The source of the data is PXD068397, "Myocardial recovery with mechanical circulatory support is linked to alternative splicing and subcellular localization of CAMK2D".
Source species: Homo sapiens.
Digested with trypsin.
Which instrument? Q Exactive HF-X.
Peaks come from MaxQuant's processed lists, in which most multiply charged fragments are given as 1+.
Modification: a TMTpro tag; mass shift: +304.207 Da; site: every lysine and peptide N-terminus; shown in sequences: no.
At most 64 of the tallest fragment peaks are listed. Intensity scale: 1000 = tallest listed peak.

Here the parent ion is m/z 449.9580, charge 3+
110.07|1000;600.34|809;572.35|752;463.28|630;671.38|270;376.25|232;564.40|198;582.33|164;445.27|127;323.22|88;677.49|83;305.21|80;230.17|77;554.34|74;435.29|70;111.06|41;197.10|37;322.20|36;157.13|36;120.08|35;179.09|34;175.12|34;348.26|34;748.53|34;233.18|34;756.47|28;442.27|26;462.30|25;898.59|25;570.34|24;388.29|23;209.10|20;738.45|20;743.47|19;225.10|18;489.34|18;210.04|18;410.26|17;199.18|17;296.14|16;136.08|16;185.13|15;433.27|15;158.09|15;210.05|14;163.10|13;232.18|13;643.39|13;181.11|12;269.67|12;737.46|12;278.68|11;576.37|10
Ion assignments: imm H (110.07), b3 (600.34), a3 (572.35), b2 (463.28), b4 (671.38), b1 (376.25), y2 (564.40), b3-H2O (582.33), b2-H2O (445.27), y3 (677.49), tag ion (305.21), a2 (435.29), internal SH-CO (197.10), internal AL-CO (157.13), a1 (348.26), y4 (748.53), internal HA (209.10), internal SH (225.10), internal SHA (296.14), internal AL (185.13), a4 (643.39), internal HA-CO (181.11)
Likeliest peptide: ASHALIK [very likely, 95%]
Chemical formula: C49[13C]14H108N12[15N]4O15
Calculated mass: 1346.8531 Da
Precursor mass error: -0.7 ppm
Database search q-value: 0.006
Source protein: Unconventional myosin-Ib (MYO1B, O43795)
Protein positions: 545-551
Protein's organism: Homo sapiens
Neutral mass: 1346.852 Da